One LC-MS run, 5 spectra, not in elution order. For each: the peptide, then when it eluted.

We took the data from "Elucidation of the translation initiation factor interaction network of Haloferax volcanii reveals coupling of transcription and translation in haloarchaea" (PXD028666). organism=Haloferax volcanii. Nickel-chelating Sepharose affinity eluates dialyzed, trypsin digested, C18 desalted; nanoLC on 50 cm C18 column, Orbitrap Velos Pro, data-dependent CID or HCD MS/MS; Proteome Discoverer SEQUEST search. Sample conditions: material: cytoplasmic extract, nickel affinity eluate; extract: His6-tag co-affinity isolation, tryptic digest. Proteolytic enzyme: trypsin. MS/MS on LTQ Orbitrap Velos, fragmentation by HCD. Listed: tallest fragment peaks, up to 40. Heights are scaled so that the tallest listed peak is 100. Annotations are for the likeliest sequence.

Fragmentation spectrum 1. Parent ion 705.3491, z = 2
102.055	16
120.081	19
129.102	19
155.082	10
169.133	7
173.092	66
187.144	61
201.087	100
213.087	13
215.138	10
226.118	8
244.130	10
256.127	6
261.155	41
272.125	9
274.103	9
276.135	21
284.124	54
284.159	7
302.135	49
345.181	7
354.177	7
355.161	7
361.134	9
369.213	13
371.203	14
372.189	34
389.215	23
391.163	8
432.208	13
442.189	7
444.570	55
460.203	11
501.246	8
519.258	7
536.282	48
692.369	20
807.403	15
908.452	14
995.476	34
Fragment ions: [(102.055, "immonium E"), (120.081, "immonium F"), (129.102, "y1-H2O"), (173.092, "a2"), (187.144, "int TL-CO"), (201.087, "b2"), (215.138, "int TL"), (244.130, "y2-NH3"), (261.155, "y2"), (272.125, "int DGV"), (274.103, "int TDG"), (276.135, "int FQ"), (284.124, "b3-H2O"), (302.135, "b3"), (361.134, "int STDG"), (371.203, "y3-H2O"), (372.189, "y3-NH3"), (389.215, "y3"), (519.258, "y4-NH3"), (536.282, "y4"), (692.369, "y6"), (807.403, "y7"), (908.452, "y8"), (995.476, "y9")]
First choice: AETLSTDGVFQNK, firm
Recorded at 56.3 min

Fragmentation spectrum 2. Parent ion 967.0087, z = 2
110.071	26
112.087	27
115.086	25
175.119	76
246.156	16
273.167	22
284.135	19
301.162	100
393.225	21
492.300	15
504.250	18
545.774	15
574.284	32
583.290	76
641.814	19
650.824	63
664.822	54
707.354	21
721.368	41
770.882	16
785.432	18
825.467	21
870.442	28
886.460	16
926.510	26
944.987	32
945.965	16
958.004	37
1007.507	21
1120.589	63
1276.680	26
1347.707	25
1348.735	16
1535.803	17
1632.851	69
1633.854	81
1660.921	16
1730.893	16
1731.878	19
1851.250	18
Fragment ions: [(110.071, "immonium H"), (112.087, "immonium R-NH3"), (175.119, "y1"), (246.156, "y2"), (273.167, "a3"), (284.135, "b3-NH3"), (301.162, "b3"), (393.225, "y3"), (492.300, "y4"), (504.250, "b11²⁺"), (545.774, "b12-H2O²⁺"), (574.284, "b13-H2O²⁺"), (583.290, "b13²⁺"), (664.822, "b14²⁺"), (721.368, "b15²⁺"), (825.467, "y7"), (870.442, "b10"), (886.460, "y17-NH3²⁺"), (926.510, "y8"), (958.004, "precursor-H2O²⁺"), (1007.507, "b11"), (1120.589, "y10"), (1276.680, "y12"), (1347.707, "y13"), (1535.803, "y15"), (1632.851, "y16"), (1633.854, "y16 M+1")]
First choice: GSRPSTAGVGHTGYLVFAR, firm
Recorded at 53.7 min

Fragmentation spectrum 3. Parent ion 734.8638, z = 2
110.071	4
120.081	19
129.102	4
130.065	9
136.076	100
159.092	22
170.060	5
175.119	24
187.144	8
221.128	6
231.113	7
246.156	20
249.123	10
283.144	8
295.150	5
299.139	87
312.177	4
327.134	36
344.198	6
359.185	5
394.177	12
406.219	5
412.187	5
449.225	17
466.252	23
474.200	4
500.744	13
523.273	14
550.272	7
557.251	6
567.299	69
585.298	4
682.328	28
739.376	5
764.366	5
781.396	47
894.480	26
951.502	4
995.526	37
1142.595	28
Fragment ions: [(110.071, "immonium H"), (120.081, "immonium F"), (136.076, "immonium Y"), (175.119, "y1"), (221.128, "int FT-CO"), (231.113, "int FT-H2O"), (249.123, "int FT"), (295.150, "y2-NH3"), (299.139, "a2"), (312.177, "y2"), (327.134, "b2"), (394.177, "int YFT-H2O"), (412.187, "int YFT"), (449.225, "y4-NH3"), (466.252, "y4"), (474.200, "b3"), (550.272, "y5-NH3"), (567.299, "y5"), (682.328, "y6"), (764.366, "y7-NH3"), (781.396, "y7"), (894.480, "y8"), (995.526, "y9"), (1142.595, "y10")]
First choice: YYFTIVDTPGHR, firm
Recorded at 69.5 min

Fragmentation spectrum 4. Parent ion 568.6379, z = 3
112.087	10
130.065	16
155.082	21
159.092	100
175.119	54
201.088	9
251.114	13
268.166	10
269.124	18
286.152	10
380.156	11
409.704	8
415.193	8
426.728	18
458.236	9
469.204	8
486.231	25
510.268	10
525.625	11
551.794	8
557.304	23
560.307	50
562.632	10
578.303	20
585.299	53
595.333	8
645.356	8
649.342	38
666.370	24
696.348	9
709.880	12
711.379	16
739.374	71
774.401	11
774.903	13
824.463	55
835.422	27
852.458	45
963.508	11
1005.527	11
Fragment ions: [(112.087, "immonium R-NH3"), (155.082, "int PG"), (159.092, "immonium W"), (175.119, "y1"), (201.088, "int EA"), (268.166, "int AVP"), (269.124, "b2-NH3"), (286.152, "b2"), (415.193, "b3"), (458.236, "a4"), (469.204, "b4-NH3"), (486.231, "b4"), (525.625, "y13³⁺"), (551.794, "y9-NH3²⁺"), (557.304, "a5"), (560.307, "y9²⁺"), (562.632, "precursor-H2O³⁺"), (578.303, "y4-NH3"), (585.299, "b5"), (595.333, "y4"), (645.356, "y11²⁺"), (649.342, "y5-NH3"), (666.370, "y5"), (709.880, "y12²⁺"), (711.379, "a7"), (739.374, "b7"), (824.463, "a8"), (852.458, "b8"), (1005.527, "y8-NH3")]
First choice: EREAVPGLWATYRR, firm
Recorded at 56.4 min

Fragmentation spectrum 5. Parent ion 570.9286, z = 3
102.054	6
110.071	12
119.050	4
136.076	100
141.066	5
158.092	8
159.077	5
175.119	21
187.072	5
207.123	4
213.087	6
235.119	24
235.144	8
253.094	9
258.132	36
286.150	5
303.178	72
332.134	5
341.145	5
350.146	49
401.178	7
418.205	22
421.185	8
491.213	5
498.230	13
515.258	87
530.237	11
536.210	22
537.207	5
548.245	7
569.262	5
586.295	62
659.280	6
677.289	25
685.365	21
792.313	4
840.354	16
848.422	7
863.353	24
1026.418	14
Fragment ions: [(102.054, "immonium E"), (110.071, "immonium H"), (136.076, "immonium Y"), (158.092, "y1-NH3"), (159.077, "a2"), (175.119, "y1"), (187.072, "b2"), (207.123, "int PH-CO"), (213.087, "int DP"), (235.119, "int PH"), (253.094, "int HD"), (258.132, "y5²⁺"), (286.150, "y3-NH3"), (303.178, "y3"), (341.145, "int APDG"), (350.146, "int DPH"), (401.178, "y4-NH3"), (418.205, "y4"), (421.185, "b4"), (491.213, "int PTEY"), (498.230, "y5-NH3"), (515.258, "y5"), (536.210, "b5"), (548.245, "int PHDPT"), (586.295, "y6"), (677.289, "int PHDPTE"), (685.365, "y7"), (848.422, "y8"), (863.353, "b8"), (1026.418, "b9")]
First choice: ADPHDPTEYVAPDGAR, firm
Recorded at 44.1 min